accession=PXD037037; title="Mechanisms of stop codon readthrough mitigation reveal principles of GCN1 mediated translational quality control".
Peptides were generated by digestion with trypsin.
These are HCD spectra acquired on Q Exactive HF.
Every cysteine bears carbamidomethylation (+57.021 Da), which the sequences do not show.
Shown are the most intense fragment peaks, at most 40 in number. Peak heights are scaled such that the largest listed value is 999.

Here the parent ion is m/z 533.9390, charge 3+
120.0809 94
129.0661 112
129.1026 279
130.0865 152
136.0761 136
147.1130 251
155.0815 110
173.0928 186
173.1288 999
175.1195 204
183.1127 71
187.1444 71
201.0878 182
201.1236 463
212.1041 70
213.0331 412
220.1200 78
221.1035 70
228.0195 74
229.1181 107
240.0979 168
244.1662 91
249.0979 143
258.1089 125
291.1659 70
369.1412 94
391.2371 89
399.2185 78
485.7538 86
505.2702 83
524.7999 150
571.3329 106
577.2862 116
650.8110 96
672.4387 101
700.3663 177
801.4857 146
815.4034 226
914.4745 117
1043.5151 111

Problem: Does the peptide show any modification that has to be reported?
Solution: No, there is none to report.

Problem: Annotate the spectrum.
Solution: y1-H2O at 129.1026, y1-NH3 at 130.0865, y1 at 147.1130, a2 at 173.1288, b2-H2O at 183.1127, b2 at 201.1236, internal-VE at 229.1181, internal-EQ-H2O at 240.0979, y2 at 244.1662, internal-EQ at 258.1089, y5 at 571.3329, y10-H2O++ at 577.2862, y11++ at 650.8110, y7 at 815.4034, y8 at 914.4745, y9 at 1043.5151

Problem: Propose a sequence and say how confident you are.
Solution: SLVEQEVDENGRPK, 0.99

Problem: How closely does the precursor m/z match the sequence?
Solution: Expected m/z 533.9373; deviation +3.2 ppm.